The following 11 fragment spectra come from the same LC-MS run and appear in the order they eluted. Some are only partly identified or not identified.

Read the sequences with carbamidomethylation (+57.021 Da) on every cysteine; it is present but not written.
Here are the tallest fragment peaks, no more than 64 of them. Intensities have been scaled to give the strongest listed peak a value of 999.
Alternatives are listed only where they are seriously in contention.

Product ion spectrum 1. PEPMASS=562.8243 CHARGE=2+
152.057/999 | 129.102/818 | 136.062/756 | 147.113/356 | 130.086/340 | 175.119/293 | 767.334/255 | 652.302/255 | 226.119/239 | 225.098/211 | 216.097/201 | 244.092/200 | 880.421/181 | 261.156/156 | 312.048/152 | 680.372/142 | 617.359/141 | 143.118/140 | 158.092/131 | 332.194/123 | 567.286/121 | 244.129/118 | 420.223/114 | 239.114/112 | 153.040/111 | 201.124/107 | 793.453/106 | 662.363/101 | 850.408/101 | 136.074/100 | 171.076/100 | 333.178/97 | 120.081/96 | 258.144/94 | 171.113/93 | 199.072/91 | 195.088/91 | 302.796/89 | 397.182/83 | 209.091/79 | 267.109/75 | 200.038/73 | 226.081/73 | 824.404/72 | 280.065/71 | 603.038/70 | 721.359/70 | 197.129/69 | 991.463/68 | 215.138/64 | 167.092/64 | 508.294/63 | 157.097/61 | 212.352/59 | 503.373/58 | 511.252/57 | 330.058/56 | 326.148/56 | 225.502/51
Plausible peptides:
1) LGISHTAIANK, very high, 99%
From protein: HTH-type transcriptional regulatory protein TyrR (tyrR, B4EWJ9)
Peak annotations:
y1-H2O	129.102
y1	147.113
y1-NH3	130.086
y2	261.156
b7	680.372
y6	617.359
a2	143.118
y3	332.194
y2-NH3	244.129
b8	793.453
b7-H2O	662.363
int(GIS)	258.144
b2	171.113
int(SHTA)	397.182
b5	508.294
int(SHT)	326.148

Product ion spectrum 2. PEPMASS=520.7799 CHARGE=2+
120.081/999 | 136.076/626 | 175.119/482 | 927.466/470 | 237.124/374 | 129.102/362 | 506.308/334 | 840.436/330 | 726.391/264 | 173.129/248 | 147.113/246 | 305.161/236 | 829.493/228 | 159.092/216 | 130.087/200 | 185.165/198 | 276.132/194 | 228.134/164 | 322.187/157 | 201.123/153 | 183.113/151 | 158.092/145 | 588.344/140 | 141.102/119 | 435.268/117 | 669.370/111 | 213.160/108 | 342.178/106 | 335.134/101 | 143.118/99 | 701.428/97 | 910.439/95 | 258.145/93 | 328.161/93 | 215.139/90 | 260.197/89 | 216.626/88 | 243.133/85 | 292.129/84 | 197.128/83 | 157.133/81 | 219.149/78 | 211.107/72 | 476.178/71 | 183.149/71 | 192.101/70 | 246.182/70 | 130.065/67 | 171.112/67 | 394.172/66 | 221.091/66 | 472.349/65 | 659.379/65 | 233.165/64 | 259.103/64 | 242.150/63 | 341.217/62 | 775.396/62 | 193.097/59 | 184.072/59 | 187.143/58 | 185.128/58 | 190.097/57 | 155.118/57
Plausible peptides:
1) ISNGYAIFR, very high, 99%
From protein: Periplasmic chaperone PpiD (ppiD, B4EU57)
Peak annotations:
imm. F	120.081
imm. Y	136.076
y1	175.119
y8	927.466
y4	506.308
y7	840.436
y6	726.391
a2	173.129
y2-NH3	305.161
y2	322.187
b2	201.123
b2-H2O	183.113
y1-NH3	158.092
y3	435.268
y5	669.370
int(NGY)	335.134
y8-NH3	910.439
int(GYA)	292.129
int(AI-CO)	157.133
int(GY)	221.091
int(SNG)	259.103
int(GY-CO)	193.097
int(AI)	185.128

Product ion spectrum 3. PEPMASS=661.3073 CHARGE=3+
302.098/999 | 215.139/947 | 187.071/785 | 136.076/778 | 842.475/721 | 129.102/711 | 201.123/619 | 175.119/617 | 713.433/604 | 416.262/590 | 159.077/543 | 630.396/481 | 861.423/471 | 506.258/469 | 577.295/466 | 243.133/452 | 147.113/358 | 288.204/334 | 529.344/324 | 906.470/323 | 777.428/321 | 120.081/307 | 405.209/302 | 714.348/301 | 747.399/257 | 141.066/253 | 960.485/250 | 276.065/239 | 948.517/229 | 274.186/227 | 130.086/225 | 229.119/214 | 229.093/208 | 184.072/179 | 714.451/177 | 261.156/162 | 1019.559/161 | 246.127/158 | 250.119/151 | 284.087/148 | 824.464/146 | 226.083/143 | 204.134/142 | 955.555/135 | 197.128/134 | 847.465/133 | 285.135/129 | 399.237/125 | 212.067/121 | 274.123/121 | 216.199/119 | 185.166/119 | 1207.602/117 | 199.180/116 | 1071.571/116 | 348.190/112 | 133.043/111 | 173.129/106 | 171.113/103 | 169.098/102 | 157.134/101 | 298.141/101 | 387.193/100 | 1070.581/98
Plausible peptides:
1) LENNYDCLVFHATGSGGK, very high, 99%
From protein: Uncharacterized protein (PMI0152, B4EU90)
Peak annotations:
a2	215.139
imm. Y	136.076
y1-H2O	129.102
y9	861.423
y6	506.258
y7	577.295
b2	243.133
y1	147.113
imm. F	120.081
y5	405.209
y8	714.348
y10	960.485
y1-NH3	130.086
y3	261.156
y2	204.134
y4	348.190
imm. C(cam)	133.043
Likely also present: GEDLEM(ox)TIQLR, charge 2, m/z 660.83; its peaks: y1 175.119, b2 187.071, y2 288.204, b3 302.098, y3 416.262, y4 529.344, y5 630.396, y6 777.428, y7 906.470, y8 1019.559

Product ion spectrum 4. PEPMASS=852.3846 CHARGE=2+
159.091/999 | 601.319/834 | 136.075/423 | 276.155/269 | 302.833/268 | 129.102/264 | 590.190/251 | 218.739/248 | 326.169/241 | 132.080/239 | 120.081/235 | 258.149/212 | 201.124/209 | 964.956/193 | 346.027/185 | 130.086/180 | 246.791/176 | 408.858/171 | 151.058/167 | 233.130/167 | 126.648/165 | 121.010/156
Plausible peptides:
1) VTWDGM(ox)AYYPLDEK, low, 60%
Peak annotations:
imm. W	159.091
y5	601.319
imm. Y	136.075
y2	276.155
y1-H2O	129.102
int(PLD)	326.169
y2-H2O	258.149
b2	201.124
y1-NH3	130.086

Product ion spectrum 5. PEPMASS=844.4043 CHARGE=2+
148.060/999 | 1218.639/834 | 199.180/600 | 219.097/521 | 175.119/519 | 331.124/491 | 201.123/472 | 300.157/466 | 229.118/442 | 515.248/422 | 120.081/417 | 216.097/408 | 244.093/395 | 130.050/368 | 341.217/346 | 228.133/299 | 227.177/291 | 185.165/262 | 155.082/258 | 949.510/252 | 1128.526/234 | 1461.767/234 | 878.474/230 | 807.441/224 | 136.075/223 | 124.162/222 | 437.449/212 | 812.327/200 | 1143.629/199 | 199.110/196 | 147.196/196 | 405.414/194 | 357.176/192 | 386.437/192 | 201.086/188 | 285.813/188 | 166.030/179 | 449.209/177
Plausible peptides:
1) SQDLAVQAEEGLVEAE, high, 90%
From protein: Small ribosomal subunit protein uS2 (rpsB, B4F2D3)
Peak annotations:
y1	148.060
y2	219.097
b3	331.124
int(DLA)	300.157
b5	515.248
b2	216.097
y1-H2O	130.050
b11	1128.526
int(QDL)	357.176
y2-H2O	201.086
Likely also present: IINEPTAAALAYGLDR, charge 2, m/z 844.45; its peaks: y1 175.119, b2 227.177, b3 341.217, y7 807.441, y8 878.474, y9 949.510, y12 1218.639

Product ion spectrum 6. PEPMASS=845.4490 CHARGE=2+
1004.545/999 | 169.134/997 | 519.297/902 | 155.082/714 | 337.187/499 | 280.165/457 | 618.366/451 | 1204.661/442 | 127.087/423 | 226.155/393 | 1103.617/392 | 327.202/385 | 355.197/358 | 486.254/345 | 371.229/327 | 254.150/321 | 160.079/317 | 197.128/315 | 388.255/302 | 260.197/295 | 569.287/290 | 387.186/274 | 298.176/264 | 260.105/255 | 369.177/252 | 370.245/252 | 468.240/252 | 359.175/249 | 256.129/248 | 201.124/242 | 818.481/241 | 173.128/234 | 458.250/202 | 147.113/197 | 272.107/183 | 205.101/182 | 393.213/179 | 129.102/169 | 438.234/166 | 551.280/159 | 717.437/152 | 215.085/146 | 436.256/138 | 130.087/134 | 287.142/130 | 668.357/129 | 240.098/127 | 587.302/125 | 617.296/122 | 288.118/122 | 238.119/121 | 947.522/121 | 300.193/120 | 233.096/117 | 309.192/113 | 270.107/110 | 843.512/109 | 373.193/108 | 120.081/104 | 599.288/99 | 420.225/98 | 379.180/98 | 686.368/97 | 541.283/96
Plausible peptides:
1) MTGPVTVGETVVMQIK, very high, 99%
From protein: PTS system glucose-specific EIIA component (crr, B4EZR8)
Peak annotations:
y9	1004.545
y4	519.297
int(PVT-H2O)	280.165
y5	618.366
y11	1204.661
y10	1103.617
int(TGPV)	355.197
y3-NH3	371.229
int(GPV)	254.150
y3	388.255
y2	260.197
int(TVGE)	387.186
int(PVT)	298.176
y3-H2O	370.245
int(VMQ)	359.175
int(TGP)	256.129
y7	818.481
y1	147.113
b3-H2O	272.107
a2	205.101
y1-H2O	129.102
y6	717.437
b2-H2O	215.085
y1-NH3	130.087
int(GET)	288.118
int(TGP-H2O)	238.119
y8	947.522
int(VTV)	300.193
b2	233.096
int(GET-H2O)	270.107
int(MQI)	373.193

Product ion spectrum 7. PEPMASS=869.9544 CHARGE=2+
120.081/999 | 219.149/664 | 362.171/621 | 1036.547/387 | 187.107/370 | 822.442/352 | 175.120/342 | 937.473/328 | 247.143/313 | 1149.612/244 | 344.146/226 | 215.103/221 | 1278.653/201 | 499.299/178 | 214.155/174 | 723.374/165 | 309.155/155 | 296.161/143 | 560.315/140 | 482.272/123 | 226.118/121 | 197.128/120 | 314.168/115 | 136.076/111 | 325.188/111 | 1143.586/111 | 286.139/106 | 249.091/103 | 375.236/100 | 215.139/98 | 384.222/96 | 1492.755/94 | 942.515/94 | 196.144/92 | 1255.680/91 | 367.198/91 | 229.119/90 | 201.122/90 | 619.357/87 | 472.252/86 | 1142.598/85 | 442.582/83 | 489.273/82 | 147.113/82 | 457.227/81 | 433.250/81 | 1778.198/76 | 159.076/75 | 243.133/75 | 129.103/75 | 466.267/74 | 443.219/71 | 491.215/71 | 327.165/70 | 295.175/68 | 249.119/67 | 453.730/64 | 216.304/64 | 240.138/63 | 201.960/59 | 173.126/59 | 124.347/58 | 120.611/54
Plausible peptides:
1) FVDVEIVDVYANSLR, very high, 99%
From protein: tRNA-2-methylthio-N(6)-dimethylallyladenosine synthase (miaB, B4EV28)
Peak annotations:
imm. F	120.081
a2	219.149
b3	362.171
y9	1036.547
int(VD-CO)	187.107
y7	822.442
y1	175.120
y8	937.473
b2	247.143
y10	1149.612
int(DVE)	344.146
int(VD)	215.103
y11	1278.653
y6	723.374
y5	560.315
int(VDV)	314.168
imm. Y	136.076
y3	375.236
int(EI-CO)	215.139
y13	1492.755
int(VE)	229.119
int(SL)	201.122
y4-NH3	472.252
y4	489.273
int(DVEI)	457.227
int(EI)	243.133
int(SL-CO)	173.126

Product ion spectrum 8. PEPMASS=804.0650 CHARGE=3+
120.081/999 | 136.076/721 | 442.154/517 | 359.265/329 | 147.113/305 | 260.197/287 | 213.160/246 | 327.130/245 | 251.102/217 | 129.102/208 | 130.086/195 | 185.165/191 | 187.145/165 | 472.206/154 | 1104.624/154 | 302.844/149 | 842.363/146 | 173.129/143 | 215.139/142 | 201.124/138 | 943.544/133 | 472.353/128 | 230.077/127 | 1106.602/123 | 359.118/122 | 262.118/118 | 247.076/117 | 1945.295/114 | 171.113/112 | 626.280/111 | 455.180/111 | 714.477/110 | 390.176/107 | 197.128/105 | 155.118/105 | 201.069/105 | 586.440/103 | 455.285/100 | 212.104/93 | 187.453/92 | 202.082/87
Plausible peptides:
1) VSFPNDDLAVMDYNDELIVLK, high, 90%
From protein: Exported protein (PMI0805, B4ET74)
Peak annotations:
imm. F	120.081
imm. Y	136.076
int(PNDD)	442.154
y3	359.265
y1	147.113
y2	260.197
int(IV)	213.160
int(PND)	327.130
y1-H2O	129.102
y1-NH3	130.086
int(IV-CO)	185.165
int(NDEL)	472.206
y8	943.544
y4	472.353
int(ND)	230.077
y9	1106.602
int(NDE)	359.118
int(MD)	247.076
int(AV)	171.113
int(PNDDLA)	626.280
y6	714.477
int(ELIV)	455.285
int(PN)	212.104
int(ND-CO)	202.082

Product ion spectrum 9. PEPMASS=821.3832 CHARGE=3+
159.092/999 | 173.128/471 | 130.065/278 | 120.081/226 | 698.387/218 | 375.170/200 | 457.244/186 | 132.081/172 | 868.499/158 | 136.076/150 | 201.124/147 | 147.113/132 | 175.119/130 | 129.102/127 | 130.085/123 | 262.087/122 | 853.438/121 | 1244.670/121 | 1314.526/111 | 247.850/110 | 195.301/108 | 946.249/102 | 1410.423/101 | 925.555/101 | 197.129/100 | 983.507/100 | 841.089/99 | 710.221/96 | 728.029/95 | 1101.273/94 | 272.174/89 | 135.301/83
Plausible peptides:
1) M(ox)NIDTDTQWATWDGILQFYK, high, 90%
From protein: Fructose-bisphosphate aldolase (fbaA, B4EUH9)
Peak annotations:
imm. W	159.092
imm. F	120.081
y5	698.387
b3	375.170
y3	457.244
y7	868.499
imm. Y	136.076
y1	147.113
y1-H2O	129.102
y1-NH3	130.085
b2	262.087
y8	983.507

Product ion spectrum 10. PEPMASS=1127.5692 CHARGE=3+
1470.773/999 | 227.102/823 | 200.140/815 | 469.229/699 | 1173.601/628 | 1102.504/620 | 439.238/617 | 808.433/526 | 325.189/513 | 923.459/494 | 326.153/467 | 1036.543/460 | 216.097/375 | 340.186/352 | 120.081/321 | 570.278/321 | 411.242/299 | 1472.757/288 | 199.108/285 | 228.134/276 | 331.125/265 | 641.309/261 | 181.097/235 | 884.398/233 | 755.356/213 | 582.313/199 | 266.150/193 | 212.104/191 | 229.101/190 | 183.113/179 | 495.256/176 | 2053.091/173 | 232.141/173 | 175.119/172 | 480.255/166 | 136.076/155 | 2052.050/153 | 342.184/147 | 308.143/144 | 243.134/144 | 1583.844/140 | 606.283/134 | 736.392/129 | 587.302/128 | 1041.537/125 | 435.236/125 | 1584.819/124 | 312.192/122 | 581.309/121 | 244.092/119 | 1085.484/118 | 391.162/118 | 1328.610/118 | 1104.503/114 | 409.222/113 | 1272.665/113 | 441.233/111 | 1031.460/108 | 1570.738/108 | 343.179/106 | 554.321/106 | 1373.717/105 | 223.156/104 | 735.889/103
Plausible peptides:
1) NLPPMIMANEFAPELELPTVHIDNLTASFR, very high, 99%
From protein: LacI-family transcriptional regulator (cytR, B4F174)
Peak annotations:
y13	1470.773
a2	200.140
int(PELE)	469.229
y10	1173.601
int(LPPM)	439.238
y7	808.433
b3	325.189
y8	923.459
int(PPM)	326.153
y9	1036.543
int(PEL)	340.186
imm. F	120.081
int(PPMIM)	570.278
b2	228.134
int(PELEL)	582.313
y1	175.119
y4	480.255
int(PMI)	342.184
y14	1583.844
y13(2+) 13C	736.392
y10(2+)	587.302
int(PTVH)	435.236
int(LPT)	312.192
y5	581.309
int(NEF)	391.162
y3	409.222
y11	1272.665
int(ELPT)	441.233
y12	1373.717
y13(2+)	735.889

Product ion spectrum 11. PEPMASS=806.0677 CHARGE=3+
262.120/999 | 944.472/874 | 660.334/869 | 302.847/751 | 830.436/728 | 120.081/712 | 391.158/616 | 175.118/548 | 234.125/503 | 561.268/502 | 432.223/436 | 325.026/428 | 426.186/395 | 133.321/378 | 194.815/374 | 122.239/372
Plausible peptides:
1) NFEWLENLANQLNGIVEEQR, high, 90%
From protein: HN-S family DNA-binding protein (PMIP26, B1VJ65)
Peak annotations:
b2	262.120
y8	944.472
y5	660.334
y7	830.436
imm. F	120.081
b3	391.158
y1	175.118
a2	234.125
y4	561.268
y3	432.223

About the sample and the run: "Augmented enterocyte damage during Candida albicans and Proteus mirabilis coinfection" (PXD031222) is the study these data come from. Organisms in this study: Candida albicans and Proteus mirabilis HI4320. Experimental condition: strain: HI4320; medium: KBM cell culture medium; treatment: none (unconditioned medium); time: 5 h. Proteolysis: trypsin. Source instrument: Q Exactive HF.